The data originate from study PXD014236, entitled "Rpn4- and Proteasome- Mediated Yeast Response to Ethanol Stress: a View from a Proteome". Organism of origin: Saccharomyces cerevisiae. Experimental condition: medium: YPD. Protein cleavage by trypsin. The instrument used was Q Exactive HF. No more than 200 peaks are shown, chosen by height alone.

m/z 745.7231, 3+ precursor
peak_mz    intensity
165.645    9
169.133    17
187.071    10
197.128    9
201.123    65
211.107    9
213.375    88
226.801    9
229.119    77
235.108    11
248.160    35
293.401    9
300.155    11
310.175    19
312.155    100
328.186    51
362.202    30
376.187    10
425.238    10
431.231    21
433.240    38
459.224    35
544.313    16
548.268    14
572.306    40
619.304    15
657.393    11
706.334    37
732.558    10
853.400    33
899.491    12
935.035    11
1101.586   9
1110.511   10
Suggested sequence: EVVLPVDFIIADAFSADANTK
Match confidence: 0.99
Runners-up: n/a
PTMs: none | Monoisotopic mass: 2234.1471 Da | Mass error: +0.2 ppm | Backbone bonds with an ion: 11 of 20 | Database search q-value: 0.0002 | From protein: Phosphoglycerate kinase (PGK1, P00560) | Precursor neutral mass: 2234.147 Da | Peptide ends: one end was not made by the enzyme | Order taken from the database: E1-V2, L4-F8, A11-A13, T20-K21
Marked peaks: 169.133 int. PV-CO, 187.071 int. AD, 197.128 int. PV, 201.123 a2, 211.107 b2-H2O, 229.119 b2, 235.108 int. FS, 248.160 y2, 300.155 int. IAD, 310.175 b3-H2O, 312.155 int. PVD, 328.186 b3, 362.202 y3, 376.187 int. DFI, 425.238 int. LPVD, 433.240 y4, 459.224 int. PVDF, 548.268 y5, 572.306 int. PVDFI, 619.304 y6, 706.334 y7, 853.400 y8, 899.491 b8, 1110.511 y11